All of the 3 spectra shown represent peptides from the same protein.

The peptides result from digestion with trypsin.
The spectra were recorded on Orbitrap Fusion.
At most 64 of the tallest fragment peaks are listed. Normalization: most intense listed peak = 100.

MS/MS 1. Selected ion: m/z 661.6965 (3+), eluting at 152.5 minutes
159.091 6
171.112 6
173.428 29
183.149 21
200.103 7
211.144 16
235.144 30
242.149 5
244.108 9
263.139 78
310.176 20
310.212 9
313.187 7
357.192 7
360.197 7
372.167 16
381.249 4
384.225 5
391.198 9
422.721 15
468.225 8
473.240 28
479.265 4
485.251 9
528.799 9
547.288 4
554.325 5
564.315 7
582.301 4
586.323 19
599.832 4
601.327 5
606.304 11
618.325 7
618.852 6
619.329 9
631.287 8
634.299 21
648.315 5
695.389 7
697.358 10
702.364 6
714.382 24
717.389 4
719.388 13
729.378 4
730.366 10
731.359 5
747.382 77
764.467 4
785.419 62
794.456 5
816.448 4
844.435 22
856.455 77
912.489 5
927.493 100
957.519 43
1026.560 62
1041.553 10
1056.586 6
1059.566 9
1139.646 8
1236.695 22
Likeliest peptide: YVQGWLPIVAAAQLYYK
Estimated confidence: near certain, 99%
Runners-up: none
Annotation:
  159.091 imm W
  171.112 internal-VA
  183.149 internal-LP-CO
  200.103 internal-AQ
  211.144 internal-LP
  235.144 a2
  242.149 internal-QL
  244.108 internal-GW
  263.139 b2
  310.176 y2
  310.212 internal-PIV
  313.187 internal-AQL
  357.192 internal-GWL
  372.167 internal-QGW
  381.249 internal-PIVA
  384.225 internal-AAQL
  391.198 b3
  473.240 y3
  485.251 internal-QGWL
  586.323 y4
  606.304 a5
  618.852 y11++
  634.299 b5
  697.358 y5-NH3
  714.382 y5
  719.388 a6
  729.378 b6-H2O
  747.382 b6
  785.419 y6
  844.435 b7
  856.455 y7
  927.493 y8
  957.519 b8
  1026.560 y9
  1056.586 b9
  1139.646 y10
  1236.695 y11

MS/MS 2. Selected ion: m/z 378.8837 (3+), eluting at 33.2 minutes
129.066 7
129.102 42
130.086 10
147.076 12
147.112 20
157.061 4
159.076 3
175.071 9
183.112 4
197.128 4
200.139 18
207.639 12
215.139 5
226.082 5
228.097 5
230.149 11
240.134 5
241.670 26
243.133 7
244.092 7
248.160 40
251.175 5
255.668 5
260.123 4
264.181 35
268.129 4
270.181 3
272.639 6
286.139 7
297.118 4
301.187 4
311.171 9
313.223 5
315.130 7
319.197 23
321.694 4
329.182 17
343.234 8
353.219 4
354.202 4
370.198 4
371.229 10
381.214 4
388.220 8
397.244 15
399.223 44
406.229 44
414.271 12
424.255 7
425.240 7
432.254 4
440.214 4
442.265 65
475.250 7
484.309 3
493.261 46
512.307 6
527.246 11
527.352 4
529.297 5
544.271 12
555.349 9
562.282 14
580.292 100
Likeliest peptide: AKELISSSATK
Estimated confidence: near certain, 99%
Runners-up: none
Annotation:
  129.102 y1-H2O
  130.086 y1-NH3
  147.076 internal-SS-CO
  147.112 y1
  157.061 internal-SS-H2O
  159.076 internal-SA
  175.071 internal-SS
  183.112 b2-NH3
  200.139 b2
  215.139 internal-EL-CO
  230.149 y2-H2O
  243.133 internal-EL
  248.160 y2
  260.123 internal-SAT
  301.187 a3
  311.171 b3-H2O
  319.197 y3
  321.694 b6++
  329.182 b3
  353.219 internal-KEL-H2O
  371.229 internal-KEL
  388.220 y4-H2O
  406.229 y4
  414.271 a4
  424.255 b4-H2O
  425.240 b4-NH3
  442.265 b4
  475.250 y5-H2O
  484.309 internal-KELI
  493.261 y5
  527.352 a5
  555.349 b5
  562.282 y6-H2O
  580.292 y6

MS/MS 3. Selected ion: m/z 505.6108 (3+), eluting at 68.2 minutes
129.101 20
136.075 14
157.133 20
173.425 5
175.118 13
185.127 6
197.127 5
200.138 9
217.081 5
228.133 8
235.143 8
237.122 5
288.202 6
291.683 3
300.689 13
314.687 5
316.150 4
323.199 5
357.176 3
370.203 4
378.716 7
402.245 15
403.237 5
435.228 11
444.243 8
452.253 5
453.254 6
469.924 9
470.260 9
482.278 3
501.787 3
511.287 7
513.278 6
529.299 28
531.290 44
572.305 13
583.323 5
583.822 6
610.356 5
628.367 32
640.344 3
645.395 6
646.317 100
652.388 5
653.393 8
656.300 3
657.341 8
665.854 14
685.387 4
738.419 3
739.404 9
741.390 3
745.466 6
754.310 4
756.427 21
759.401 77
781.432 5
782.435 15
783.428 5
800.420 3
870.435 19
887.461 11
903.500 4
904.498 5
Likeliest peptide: ALKSEVQLDENLR
Estimated confidence: near certain, 99%
Runners-up: none
Annotation:
  157.133 a2
  175.118 y1
  185.127 b2
  200.138 internal-VQ-CO
  217.081 internal-SE
  228.133 internal-VQ
  288.202 y2
  314.687 b6++
  316.150 internal-SEV
  357.176 internal-EVQ
  370.203 b7-NH3++
  378.716 b7++
  402.245 y3
  435.228 y7-H2O++
  444.243 internal-KSEV
  470.260 internal-EVQL
  511.287 b5-H2O
  513.278 y4-H2O
  529.299 b5
  531.290 y4
  610.356 b6-H2O
  628.367 b6
  646.317 y5
  657.341 y11-NH3++
  665.854 y11++
  738.419 b7-H2O
  739.404 b7-NH3
  741.390 y6-H2O
  756.427 b7
  759.401 y6
  870.435 y7-NH3
  887.461 y7

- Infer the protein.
  Aminoglycoside phosphotransferase family protein (WMQ36_26795, A0ABV1DDW3, Enterocloster hominis).

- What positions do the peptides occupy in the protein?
  AKELISSSATK (2-12), ALKSEVQLDENLR (120-132), YVQGWLPIVAAAQLYYK (215-231).

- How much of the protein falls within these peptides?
  Coverage 16% (41/249 residues).